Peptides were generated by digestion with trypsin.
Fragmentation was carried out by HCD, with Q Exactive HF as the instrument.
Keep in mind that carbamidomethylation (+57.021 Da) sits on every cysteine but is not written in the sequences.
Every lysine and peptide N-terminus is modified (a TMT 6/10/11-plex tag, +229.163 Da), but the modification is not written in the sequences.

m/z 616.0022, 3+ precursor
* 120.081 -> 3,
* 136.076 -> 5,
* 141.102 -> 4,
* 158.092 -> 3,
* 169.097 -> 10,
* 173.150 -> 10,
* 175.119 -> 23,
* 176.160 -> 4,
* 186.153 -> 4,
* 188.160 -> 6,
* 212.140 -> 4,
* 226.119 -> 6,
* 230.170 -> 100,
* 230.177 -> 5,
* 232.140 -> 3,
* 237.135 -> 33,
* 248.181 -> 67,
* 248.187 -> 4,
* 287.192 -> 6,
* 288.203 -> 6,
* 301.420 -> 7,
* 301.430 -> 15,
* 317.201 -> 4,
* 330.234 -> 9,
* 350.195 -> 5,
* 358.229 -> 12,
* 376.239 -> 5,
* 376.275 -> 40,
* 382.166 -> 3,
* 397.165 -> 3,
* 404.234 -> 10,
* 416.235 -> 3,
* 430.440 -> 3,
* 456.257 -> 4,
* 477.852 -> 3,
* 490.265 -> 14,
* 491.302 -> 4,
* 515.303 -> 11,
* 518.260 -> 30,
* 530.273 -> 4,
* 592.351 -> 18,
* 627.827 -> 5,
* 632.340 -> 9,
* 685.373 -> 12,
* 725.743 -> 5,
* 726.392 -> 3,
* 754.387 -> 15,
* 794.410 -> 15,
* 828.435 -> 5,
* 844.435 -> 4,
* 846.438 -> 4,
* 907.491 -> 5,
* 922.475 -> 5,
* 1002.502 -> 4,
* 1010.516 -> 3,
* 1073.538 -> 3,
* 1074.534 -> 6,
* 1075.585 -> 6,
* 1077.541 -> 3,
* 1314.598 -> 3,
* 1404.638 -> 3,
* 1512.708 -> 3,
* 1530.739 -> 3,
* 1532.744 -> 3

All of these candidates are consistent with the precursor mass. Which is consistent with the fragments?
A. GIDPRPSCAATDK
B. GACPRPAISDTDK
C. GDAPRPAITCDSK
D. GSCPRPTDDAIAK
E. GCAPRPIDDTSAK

B (GACPRPAISDTDK). b and y ions matched in the spectrum: 6 for A, 10 for B, 2 for C, 2 for D and 4 for E.

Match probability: 99%
Assigned peaks: 376.275: y1, 491.302: y2, 592.351: y3, 794.410: y5, 907.491: y6, 1075.585: y8, 287.192: b1, 358.229: b2, 518.260: b3, 627.827: b10^2+, 754.387: b5-17, 922.475: b7-17, 330.234: a2, 490.265: a3, 230.170: whole tag